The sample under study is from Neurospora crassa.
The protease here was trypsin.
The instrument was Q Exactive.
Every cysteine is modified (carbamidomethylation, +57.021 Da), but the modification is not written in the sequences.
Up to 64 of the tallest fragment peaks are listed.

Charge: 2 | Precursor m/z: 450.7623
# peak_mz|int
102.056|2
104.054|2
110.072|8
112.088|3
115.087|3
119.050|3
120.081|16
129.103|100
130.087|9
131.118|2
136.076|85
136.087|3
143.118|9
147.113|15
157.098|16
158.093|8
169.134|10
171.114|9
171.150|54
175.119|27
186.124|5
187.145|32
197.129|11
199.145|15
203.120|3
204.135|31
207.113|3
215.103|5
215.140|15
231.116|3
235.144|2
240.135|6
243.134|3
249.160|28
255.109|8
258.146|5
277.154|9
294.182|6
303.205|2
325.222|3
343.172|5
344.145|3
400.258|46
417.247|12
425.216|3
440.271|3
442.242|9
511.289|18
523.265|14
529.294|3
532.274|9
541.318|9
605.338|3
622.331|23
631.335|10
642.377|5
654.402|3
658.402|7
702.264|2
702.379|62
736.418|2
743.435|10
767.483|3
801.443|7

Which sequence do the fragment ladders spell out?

A neutral mass of 899.510 Da follows from the precursor at m/z 450.7623 with charge 2+.

y ladder, read from the C-terminal end, beginning with water plus a proton (19.018):
y? 417.247: +398.229 = a gap (residues unknown)
y? 532.274: +115.027 = D
y? 631.335: +99.061 = V
y? 702.379: +71.044 = A
y? 801.443: +99.064 = V
The gap from the last y ion to the whole peptide (MH+) is 99.07, which corresponds to V

Partial sequence: VVAVD(398.229 Da).

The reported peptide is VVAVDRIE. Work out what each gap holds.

The gap of 398.229 is RIE, calculated 398.228.
Peptide mass: 899.508 Da (calculated).

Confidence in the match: highly likely
Ions assigned: imm E (102.056); imm R-NH3 (112.088); a2 (171.150); b2 (199.145); y2-H2O (243.134); y3 (417.247); internal-AVDR (442.242); y4 (532.274); y5 (631.335); y6 (702.379); y7 (801.443)
Likely interfering peptide: GVTLEPVGK, charge 2, m/z 450.26; its peaks: y1 (147.113); b2 (157.098); y2 (204.135); b3 (258.146); y3 (303.205); y4 (400.258); y7 (743.435)